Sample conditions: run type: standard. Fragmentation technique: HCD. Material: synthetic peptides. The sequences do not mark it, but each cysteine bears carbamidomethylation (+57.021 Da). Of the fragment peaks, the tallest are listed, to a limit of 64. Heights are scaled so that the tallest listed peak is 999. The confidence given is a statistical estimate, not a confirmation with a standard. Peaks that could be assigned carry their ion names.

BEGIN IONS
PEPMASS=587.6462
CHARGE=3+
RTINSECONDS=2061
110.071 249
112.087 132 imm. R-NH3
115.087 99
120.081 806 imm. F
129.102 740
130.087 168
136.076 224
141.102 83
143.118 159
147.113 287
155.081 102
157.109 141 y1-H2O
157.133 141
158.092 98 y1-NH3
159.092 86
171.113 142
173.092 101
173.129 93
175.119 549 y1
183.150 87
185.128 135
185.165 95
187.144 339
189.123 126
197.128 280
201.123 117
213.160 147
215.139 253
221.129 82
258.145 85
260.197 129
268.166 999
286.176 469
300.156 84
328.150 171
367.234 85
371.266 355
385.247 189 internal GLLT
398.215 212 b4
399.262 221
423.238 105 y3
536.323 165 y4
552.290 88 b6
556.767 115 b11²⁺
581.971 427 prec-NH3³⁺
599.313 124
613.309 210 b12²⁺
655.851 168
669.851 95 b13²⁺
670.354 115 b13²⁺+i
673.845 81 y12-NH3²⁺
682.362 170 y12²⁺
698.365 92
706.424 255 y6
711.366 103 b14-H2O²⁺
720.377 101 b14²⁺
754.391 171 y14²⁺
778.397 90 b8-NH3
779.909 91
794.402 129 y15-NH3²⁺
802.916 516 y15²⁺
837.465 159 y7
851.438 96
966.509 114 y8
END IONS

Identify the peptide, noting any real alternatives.
RPGSPGSREMGLLTFR [0.99]

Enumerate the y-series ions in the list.
y1, y3, y4, y6, y7, y8, y12, y14 and y15.

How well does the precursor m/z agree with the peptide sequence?
Compared with the calculated m/z (587.6457), the error amounts to +0.9 ppm.

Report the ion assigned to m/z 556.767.
You are looking at b11²⁺ at m/z 556.767, which corresponds to the first 11 residues (RPGSPGSREMG), charge 2+.